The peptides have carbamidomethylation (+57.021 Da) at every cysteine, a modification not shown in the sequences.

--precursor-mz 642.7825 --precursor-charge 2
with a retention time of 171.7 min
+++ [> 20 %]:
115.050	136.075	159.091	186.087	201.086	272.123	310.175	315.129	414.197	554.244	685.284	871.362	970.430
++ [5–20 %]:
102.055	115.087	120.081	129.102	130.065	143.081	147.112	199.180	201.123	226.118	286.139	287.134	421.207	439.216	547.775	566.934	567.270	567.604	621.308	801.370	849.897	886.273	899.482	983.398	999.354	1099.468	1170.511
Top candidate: [+43.0058]-AAEVWMDEYK
Assignment confidence: 99%
Modified residues: carbamylation on the N-terminus
Chemical formula: C57H81N13O19S
Theoretical neutral mass: 1283.5492 Da
Precursor error: +0.9 ppm
Cleavages seen: 9 of 9
Neutral mass: 1283.550 Da
Labelled peaks:
315.129	b3
871.362	y6
186.087	b2
115.050	b1
970.430	y7
685.284	y5
201.086	int AE
136.075	Y immonium
414.197	b4
554.244	y4
310.175	y2
159.091	W immonium
1170.511	y9
1099.468	y8
102.055	E immonium
147.112	y1
287.134	a3
129.102	y1-H2O
439.216	y3
421.207	y3-H2O

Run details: The sample was prepared from Homo sapiens. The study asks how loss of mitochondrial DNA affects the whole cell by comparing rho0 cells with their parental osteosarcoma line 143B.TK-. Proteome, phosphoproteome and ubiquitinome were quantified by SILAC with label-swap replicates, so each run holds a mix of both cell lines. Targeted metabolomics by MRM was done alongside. Experimental condition: material: cells; strain: 143B.TK- and its rho0 derivative (mixed); method: SILAC labelling, Q Exactive; silac mix: rho0 cells versus parental 143B.TK- cells; fraction: pH 3. Proteolysis was carried out with trypsin. Fragmentation technique: HCD.